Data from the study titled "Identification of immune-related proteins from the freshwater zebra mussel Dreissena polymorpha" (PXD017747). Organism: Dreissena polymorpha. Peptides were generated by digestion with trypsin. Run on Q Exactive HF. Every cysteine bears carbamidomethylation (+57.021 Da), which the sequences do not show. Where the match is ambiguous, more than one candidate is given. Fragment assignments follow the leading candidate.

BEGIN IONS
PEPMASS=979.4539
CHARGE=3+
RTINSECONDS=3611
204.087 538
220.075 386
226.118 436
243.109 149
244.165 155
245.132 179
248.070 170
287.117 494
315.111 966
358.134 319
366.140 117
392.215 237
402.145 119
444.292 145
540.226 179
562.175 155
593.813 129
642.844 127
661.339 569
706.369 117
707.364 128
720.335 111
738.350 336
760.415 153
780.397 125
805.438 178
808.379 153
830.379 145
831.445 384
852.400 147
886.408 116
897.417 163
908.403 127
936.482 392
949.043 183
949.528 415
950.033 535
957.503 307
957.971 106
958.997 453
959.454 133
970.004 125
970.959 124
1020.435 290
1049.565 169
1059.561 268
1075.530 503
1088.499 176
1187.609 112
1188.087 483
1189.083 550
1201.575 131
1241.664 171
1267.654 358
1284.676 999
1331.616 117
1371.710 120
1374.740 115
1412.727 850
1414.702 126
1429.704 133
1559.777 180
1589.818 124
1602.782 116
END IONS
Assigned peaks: 392.215: y4, 706.369: y7, 805.438: y8, 936.482: y9, 1049.565: y10, 593.813: y11++, 1412.727: y13, 1559.777: y14, 780.397: y14++, 1075.530: y19++, 1188.087: y21++, 248.070: b2, 402.145: b4, 562.175: b5, 220.075: a2, 315.111: int. PGC, 540.226: int. PGCPQ, 738.350: int. PDYSKF
Putative IDs: {"CSPGCPQPDYSKFPEHLMVNSISSAK": "90%"}
Mods: only the fixed ones
Elemental formula: C126H194N34O41S3
Monoisotopic mass: 2935.3303 Da
Precursor mass error: +3.3 ppm
Intensity explained: 34%
Bond coverage: 12 of 25
From protein: Uncharacterized protein (DPMN_154730, A0A9D4FLN7)
Order not fixed by the main ion series: C1-S2, P3-G4, P6-Q7, P8-K12, P14-E15, N20-I22, S23-K26